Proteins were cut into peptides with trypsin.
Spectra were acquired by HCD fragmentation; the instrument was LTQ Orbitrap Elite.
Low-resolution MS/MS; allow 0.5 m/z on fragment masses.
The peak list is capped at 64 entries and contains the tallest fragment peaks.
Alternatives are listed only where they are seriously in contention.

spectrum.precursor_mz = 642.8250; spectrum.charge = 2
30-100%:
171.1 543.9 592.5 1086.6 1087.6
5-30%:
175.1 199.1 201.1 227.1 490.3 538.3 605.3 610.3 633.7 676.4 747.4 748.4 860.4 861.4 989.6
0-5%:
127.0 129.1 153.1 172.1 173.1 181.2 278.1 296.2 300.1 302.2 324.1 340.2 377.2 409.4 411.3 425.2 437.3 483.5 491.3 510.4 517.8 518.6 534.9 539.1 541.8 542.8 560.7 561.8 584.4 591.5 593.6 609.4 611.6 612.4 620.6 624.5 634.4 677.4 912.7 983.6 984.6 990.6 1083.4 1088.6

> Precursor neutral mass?
1283.635 Da = 2 × (m/z − 1.00728).

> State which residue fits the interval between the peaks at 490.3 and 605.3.
The gap equals 115.0 and corresponds to aspartate (D), which has a residue mass of 115.0.

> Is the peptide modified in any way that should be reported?
Modifications to report: none.

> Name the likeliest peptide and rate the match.
TPPELAADISDR
Confidence: 99%
Other possibilities: none found

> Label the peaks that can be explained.
a2 171.1 | y1 175.1 | b2 199.1 | b3-H2O 278.1 | b3 296.2 | y3 377.2 | b4 425.2 | y4 490.3 | y4 M+1 491.3 | a5 510.4 | b5 538.3 | b5 M+1 539.1 | y10(2+) 543.9 | y11(2+) 592.5 | y5 605.3 | b6 609.4 | p-H2O(2+) 633.7 | y6 676.4 | y6 M+1 677.4 | y7 747.4 | y7 M+1 748.4 | y8 860.4 | y8 M+1 861.4 | y9 989.6 | y9 M+1 990.6 | y10 1086.6 | y10 M+1 1087.6